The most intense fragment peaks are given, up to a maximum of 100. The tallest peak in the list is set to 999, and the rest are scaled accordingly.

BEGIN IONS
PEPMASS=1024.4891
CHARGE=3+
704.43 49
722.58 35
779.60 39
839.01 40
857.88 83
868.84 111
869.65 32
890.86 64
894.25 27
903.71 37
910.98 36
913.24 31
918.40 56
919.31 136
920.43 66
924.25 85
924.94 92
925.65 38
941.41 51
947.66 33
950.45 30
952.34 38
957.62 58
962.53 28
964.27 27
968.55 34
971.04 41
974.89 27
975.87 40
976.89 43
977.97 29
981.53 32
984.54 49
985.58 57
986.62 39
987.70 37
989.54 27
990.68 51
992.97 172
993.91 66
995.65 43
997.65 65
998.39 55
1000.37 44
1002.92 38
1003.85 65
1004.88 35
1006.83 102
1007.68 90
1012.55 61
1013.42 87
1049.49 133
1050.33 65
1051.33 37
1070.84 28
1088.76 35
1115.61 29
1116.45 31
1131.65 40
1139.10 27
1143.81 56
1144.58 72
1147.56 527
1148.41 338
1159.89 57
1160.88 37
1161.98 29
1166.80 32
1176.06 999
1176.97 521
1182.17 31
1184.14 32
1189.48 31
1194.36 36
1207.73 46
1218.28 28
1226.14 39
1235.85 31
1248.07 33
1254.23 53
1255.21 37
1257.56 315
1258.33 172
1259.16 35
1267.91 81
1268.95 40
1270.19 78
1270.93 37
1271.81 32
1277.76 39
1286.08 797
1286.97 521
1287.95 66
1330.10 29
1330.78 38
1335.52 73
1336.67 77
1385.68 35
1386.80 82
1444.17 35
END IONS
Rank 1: WDTVGYGPVLM(+15.99)TPSFHPGQYASVVTW(+31.99)K (70%); else another sequence or form (30%)
Observed mass: 3070.445 Da
Fragment annotation:
y15++ 868.84
y16++ 919.31
y25+++ 924.25
y8 985.58
y8 iso1 986.62
y18++ 1049.49
y20++ 1147.56
y21++ 1176.06
y22++ 1257.56
y11 1267.91
y11 iso1 1268.95
y23++ 1286.08
b12 1336.67
y12-H2O 1386.80

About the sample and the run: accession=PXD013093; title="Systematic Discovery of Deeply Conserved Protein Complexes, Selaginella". Source species: Selaginella moellendorffii. The sample: run type: fraction series; material: green tissue; extract: native protein extract, size exclusion chromatography; fraction: SEC fraction 06. Enzyme: trypsin. Spectra were acquired on Orbitrap Fusion Lumos. Low-resolution MS/MS; allow 0.5 m/z on fragment masses.